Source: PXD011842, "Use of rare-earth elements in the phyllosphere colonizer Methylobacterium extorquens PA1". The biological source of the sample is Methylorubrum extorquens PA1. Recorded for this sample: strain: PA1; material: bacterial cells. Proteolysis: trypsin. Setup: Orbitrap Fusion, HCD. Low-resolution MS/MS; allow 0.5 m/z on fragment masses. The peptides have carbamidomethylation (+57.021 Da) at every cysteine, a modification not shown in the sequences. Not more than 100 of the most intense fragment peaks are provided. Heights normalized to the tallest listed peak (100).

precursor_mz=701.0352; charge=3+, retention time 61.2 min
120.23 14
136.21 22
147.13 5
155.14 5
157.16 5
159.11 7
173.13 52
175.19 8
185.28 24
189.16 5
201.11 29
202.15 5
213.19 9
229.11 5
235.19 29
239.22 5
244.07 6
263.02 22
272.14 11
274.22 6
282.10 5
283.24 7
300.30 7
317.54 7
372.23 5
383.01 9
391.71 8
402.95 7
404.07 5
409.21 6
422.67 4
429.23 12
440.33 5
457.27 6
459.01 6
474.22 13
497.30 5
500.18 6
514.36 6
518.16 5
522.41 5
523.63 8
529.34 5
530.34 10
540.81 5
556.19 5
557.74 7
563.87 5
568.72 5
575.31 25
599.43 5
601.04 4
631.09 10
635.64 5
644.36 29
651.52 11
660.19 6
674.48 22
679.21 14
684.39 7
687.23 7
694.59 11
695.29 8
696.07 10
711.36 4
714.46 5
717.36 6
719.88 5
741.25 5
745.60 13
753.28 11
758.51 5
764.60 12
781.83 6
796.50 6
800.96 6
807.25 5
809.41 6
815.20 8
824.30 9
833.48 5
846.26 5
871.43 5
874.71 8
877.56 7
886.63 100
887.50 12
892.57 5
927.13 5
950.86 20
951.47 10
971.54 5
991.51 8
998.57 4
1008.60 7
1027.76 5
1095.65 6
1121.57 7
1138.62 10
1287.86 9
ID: SLEPGDRAGSGTVEAVTSLVR 99%
Modifications: none
Precursor mass error: +1.3 ppm
Bonds covered: 11 of 20
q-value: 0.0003
From protein: Tryptophan synthase alpha chain (trpA, A9VWE9)
Protein positions: 244-264
Residues whose order the peaks leave open: S1-L2, P4-D6, R7-G11, T12-V13, S18-L19
Annotated peaks: 173.13: a2+, 175.19: y1+, 201.11: b2+, 274.22: y2+, 409.21: b4-H2O+, 457.27: y4-NH3+, 474.22: y4+, 514.36: b11++, 575.31: y5+, 599.43: b6+, 674.48: y6+, 679.21: b14++, 695.29: parent-H2O+++, 714.46: b15++, 745.60: y7+, 874.71: y8+, 886.63: y18++, 950.86: y19++